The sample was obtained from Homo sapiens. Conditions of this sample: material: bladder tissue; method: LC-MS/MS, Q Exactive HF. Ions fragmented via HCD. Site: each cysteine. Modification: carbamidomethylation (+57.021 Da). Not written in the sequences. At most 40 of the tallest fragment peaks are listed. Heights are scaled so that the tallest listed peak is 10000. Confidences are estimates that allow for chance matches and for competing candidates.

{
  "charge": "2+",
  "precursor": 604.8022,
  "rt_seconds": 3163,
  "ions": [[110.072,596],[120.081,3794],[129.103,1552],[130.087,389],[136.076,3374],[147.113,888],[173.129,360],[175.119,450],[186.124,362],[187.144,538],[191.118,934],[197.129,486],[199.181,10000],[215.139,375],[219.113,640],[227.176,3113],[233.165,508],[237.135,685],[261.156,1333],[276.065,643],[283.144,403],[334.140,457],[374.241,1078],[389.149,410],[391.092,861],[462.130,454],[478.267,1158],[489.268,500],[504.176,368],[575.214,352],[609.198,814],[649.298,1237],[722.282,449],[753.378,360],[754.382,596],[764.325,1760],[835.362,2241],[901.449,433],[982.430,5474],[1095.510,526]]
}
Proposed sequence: IIFADCDLNK
Probability correct: 0.99
Mods: only the fixed ones
Elemental formula: C53H85N13O17S
Error: -0.7 ppm
Explained intensity: 76%
Cleavages seen: 9 of 9
Source protein: Cytosolic 10-formyltetrahydrofolate dehydrogenase (ALDH1L1, O75891)
Protein positions: 681-690
Peak assignments: y1 +K (147.113), y2 +N (261.156), y4 +DL (489.268), y5 +C (649.298), y6 +D (764.325), y8 +FA (982.430), y9 +I (1095.510), b2 +II (227.176), b3 +F (374.241), b7 (835.362), y1-18 (129.103), y1-17 (130.087), a2 (199.181), int. FA-28 (191.118), int. FA (219.113), int. DC (276.065), int. FAD (334.140), int. CDL (389.149), int. DCD (391.092), int. ADCD (462.130), int. DCDL (504.176), imm. F (120.081)